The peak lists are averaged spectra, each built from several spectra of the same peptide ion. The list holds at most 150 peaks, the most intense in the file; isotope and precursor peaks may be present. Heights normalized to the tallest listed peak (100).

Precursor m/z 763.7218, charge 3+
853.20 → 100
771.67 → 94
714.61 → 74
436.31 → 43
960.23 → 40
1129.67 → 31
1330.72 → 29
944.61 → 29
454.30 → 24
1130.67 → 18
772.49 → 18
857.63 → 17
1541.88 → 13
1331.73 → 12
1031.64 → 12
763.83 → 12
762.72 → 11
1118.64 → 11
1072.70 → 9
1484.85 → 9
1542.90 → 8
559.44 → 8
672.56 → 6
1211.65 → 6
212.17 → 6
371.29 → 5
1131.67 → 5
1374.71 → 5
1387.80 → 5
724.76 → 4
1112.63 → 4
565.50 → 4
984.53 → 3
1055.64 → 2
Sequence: EQITLYGPEEGQSWIARPSK, probability 0.99
Formula: C102H157N27O33
Matched intensity: 63%
Bonds covered: 10 of 19
Residues the ladder does not order: E1-I3, T4-L5, W14-K20
Fragment ions: 857.63 y7, 944.61 y8, 1072.70 y9, 1129.67 y10, 565.50 y10²⁺, 1387.80 y12, 1484.85 y13, 1541.88 y14, 771.67 y14²⁺, 853.20 y15²⁺, 960.23 y17²⁺, 371.29 b3, 1031.64 b9, 1055.64 y9-NH3, 1112.63 y10-NH3, 454.30 b4-H2O, 1130.67 y10+i, 1542.90 y14+i

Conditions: Sample: Zea mays. Method used for fragmentation: HCD. The fragment scans are low resolution (about ±0.5 m/z).